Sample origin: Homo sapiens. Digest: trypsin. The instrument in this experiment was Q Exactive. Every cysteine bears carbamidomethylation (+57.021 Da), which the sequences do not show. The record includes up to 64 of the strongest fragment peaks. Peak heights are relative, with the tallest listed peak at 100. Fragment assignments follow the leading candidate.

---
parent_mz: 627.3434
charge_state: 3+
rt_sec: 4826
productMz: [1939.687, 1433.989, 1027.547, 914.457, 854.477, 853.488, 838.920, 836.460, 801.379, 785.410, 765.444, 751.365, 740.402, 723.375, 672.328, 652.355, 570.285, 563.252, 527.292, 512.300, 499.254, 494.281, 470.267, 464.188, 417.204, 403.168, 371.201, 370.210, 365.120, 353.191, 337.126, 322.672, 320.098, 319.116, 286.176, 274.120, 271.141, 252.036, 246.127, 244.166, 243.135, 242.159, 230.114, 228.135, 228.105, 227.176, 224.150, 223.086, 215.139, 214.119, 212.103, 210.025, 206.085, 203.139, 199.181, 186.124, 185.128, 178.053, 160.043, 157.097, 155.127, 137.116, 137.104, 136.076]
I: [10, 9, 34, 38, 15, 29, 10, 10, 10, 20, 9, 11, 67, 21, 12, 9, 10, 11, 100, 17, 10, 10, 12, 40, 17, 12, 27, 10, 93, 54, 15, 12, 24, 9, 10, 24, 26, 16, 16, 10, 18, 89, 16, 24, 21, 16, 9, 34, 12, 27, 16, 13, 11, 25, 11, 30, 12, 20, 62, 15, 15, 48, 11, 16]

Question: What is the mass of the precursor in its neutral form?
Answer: It comes to 1879.008 Da, via (m/z − 1.00728) × 3.

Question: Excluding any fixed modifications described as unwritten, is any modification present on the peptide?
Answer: Yes, the following: a heavy SILAC label on K3 and a heavy SILAC label on K16.

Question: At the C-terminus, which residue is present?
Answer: Lysine (K)

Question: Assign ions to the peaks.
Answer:
m/z 527.29: y5
m/z 242.16: y2
m/z 740.40: y7
m/z 353.19: y3-H2O
m/z 137.12: y1-H2O
m/z 914.46: b7
m/z 1027.55: b8
m/z 853.49: y8
m/z 371.20: y3
m/z 271.14: int NVG
m/z 723.38: y7-NH3
m/z 785.41: b6
m/z 512.30: b4
m/z 155.13: y1
m/z 403.17: int CLE
m/z 470.27: y4
m/z 672.33: b5
m/z 370.21: int NVGV
m/z 494.28: b4-H2O
m/z 836.46: y8-NH3
m/z 224.15: y2-H2O

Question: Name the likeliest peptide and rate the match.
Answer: FDK[Label:13C(6)15N(2)]LCLELLNVGVESK[Label:13C(6)15N(2)] 0.99

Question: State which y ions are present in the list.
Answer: y1, y2, y3, y4, y5, y7 and y8.